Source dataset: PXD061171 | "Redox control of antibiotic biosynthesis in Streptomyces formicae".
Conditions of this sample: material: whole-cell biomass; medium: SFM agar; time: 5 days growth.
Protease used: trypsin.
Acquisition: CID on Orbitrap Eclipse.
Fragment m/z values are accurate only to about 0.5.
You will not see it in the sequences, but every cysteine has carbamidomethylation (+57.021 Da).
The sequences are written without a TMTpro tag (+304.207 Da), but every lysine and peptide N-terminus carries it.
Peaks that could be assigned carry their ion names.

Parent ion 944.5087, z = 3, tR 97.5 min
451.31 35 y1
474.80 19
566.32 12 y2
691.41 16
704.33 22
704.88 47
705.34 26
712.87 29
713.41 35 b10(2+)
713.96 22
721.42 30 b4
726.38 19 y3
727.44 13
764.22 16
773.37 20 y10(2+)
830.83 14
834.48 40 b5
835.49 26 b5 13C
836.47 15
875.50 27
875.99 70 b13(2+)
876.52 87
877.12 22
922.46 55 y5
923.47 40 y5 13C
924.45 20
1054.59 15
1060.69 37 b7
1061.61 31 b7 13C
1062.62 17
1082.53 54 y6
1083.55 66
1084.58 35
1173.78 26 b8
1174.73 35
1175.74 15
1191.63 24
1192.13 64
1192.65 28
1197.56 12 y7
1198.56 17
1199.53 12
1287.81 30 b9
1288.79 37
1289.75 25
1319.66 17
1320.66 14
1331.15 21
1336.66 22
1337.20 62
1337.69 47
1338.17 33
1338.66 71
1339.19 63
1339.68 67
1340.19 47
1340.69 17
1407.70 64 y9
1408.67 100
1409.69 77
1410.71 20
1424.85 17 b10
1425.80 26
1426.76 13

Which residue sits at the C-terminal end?
Lysine, written K.

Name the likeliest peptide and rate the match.
GVMELLLINHPLDCPVCDK
Reliability: 99%